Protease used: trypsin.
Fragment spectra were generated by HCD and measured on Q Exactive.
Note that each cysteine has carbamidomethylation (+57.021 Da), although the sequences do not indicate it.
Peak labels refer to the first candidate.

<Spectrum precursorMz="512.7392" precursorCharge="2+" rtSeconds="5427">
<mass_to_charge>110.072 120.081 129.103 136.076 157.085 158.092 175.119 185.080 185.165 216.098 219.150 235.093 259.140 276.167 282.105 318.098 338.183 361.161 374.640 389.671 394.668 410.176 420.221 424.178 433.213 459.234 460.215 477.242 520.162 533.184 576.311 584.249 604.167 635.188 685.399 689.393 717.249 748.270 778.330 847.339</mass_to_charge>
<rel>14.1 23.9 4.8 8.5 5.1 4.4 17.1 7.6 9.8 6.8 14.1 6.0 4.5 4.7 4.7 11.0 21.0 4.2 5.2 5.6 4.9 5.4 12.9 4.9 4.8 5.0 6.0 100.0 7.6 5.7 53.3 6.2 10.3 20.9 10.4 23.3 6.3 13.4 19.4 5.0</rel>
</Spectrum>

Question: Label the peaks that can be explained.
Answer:
m/z 175.119: y_1
m/z 338.183: y_2
m/z 584.249: y_4
m/z 361.161: y_5²⁺
m/z 778.330: y_6
m/z 389.671: y_6²⁺
m/z 158.092: y_1-NH3
m/z 219.150: a_2
m/z 276.167: a_3
m/z 110.072: imm. H
m/z 120.081: imm. F
m/z 136.076: imm. Y

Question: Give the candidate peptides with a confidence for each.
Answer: FVGHMDYR (confidence 0.99)

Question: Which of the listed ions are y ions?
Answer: y1, y2, y4, y5 and y6.

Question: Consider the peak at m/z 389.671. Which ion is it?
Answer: m/z 389.671: y_6²⁺, the last 6 residues (GHMDYR), charge 2+.

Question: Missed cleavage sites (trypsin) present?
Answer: Missed cleavages: none.